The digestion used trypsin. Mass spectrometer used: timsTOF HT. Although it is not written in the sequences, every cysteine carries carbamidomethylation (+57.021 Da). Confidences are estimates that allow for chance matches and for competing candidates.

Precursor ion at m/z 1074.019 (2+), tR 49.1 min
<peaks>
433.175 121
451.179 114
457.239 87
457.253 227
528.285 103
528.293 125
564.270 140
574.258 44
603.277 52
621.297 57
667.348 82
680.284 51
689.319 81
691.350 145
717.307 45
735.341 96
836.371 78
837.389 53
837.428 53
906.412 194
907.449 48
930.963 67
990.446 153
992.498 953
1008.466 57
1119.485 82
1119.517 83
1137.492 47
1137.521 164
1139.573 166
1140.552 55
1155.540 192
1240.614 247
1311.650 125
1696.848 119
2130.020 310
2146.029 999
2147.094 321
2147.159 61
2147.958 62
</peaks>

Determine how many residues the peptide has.
It contains 20 residues.

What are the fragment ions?
457.253 (y4), 528.285 (y5 +A), 691.350 (y6 +Y), 992.498 (y9 +PGF), 1139.573 (y10 +F), 1240.614 (y11 +T), 1311.650 (y12 +A), 1696.848 (y16), 451.179 (b4), 564.270 (b5 +L), 621.297 (b6 +G), 735.341 (b7 +N), 836.371 (b8 +T), 1008.466 (b10 +AT), 1155.540 (b11 +F), 433.175 (b4-H2O), 603.277 (b6-H2O), 717.307 (b7-H2O), 990.446 (b10-H2O), 1137.521 (b11-H2O)

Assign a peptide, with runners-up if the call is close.
DATYLGNTATFPGFYAPQGR
Confidence: 99%

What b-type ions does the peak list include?
b4, b5, b6, b7, b8, b10 and b11.

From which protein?
Uridine phosphorylase (D1631_10225, A0A3M7TG84), residues 188 to 207; number of other genes with the same peptide: 1.

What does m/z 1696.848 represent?
The peak at m/z 1696.848 is assigned to y16, which represents the last 16 residues (LGNTATFPGFYAPQGR), charge 1+.

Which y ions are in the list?
y4, y5, y6, y9, y10, y11, y12 and y16.